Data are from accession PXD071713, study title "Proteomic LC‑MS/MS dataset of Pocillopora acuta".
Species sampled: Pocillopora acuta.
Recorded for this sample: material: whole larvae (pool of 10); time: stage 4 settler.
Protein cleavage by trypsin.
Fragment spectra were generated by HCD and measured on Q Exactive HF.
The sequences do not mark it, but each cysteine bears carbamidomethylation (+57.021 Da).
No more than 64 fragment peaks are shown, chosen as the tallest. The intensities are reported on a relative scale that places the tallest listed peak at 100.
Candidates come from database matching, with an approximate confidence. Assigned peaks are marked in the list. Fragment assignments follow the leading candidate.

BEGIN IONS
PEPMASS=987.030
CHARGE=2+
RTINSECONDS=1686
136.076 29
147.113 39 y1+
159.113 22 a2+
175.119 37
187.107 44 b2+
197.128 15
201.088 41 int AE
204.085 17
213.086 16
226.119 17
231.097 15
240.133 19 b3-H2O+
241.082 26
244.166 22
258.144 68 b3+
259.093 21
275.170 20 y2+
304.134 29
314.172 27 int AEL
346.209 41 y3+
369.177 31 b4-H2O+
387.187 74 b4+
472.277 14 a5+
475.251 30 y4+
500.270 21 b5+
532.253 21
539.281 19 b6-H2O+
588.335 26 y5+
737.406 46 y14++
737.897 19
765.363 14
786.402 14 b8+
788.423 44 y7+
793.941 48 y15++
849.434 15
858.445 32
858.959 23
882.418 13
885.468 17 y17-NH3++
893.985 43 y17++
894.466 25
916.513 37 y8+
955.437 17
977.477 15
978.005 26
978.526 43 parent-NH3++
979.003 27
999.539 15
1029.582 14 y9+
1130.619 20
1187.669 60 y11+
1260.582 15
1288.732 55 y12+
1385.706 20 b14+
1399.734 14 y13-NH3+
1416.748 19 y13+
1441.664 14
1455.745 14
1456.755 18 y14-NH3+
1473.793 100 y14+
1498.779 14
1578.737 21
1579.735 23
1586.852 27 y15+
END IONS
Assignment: SVAELGQTGTLKAEIEAQK (very high, 99%)
Mods: none | Molecular formula: C84H145N23O31 | Monoisotopic mass: 1972.0477 Da | Share of listed intensity explained: 65% | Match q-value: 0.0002 | Observed mass: 1972.045 Da